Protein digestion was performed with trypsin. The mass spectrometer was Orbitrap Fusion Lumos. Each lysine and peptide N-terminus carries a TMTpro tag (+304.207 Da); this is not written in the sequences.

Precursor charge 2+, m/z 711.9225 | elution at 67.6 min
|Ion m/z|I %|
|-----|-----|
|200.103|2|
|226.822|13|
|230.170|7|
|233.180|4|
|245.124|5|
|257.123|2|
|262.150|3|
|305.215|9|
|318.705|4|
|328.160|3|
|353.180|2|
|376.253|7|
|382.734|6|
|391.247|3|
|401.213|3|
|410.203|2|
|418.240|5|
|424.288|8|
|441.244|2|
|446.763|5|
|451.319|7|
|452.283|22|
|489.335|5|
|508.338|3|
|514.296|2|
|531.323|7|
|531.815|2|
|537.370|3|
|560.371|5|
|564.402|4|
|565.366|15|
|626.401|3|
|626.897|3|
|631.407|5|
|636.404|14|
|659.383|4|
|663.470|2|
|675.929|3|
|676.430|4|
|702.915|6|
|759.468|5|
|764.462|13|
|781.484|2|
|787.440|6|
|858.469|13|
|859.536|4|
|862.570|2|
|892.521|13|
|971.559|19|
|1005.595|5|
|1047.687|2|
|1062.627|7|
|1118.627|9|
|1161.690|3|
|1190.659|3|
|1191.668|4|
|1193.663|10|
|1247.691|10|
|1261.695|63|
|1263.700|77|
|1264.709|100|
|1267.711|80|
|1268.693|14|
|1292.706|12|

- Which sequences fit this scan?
  1) FIAQQLGVSR, very high

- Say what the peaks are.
  m/z 452.283: b_1
m/z 971.559: y_9
m/z 565.366: b_2
m/z 636.404: b_3
m/z 858.469: y_8
m/z 892.521: b_5
m/z 764.462: b_4
m/z 305.215: intact tag
m/z 424.288: a_1
m/z 1062.627: b_7
m/z 531.323: y_5
m/z 787.440: y_7
m/z 702.915: precursor-H2O++
m/z 1005.595: b_6
m/z 245.124: y_2-NH3
m/z 418.240: y_4
m/z 659.383: y_6
m/z 1161.690: b_8
m/z 401.213: y_4-NH3
m/z 328.160: internal AQQ
m/z 262.150: y_2
m/z 537.370: a_2
m/z 441.244: internal IAQQ
m/z 514.296: y_5-NH3
Another precursor seems to contribute: ALAAQVLK/2 at m/z 711.47, with y_1 451.319, b_2 489.335, b_3 560.371, y_2 564.402, b_4 631.407, y_3 663.470, b_5 759.468, y_5 862.570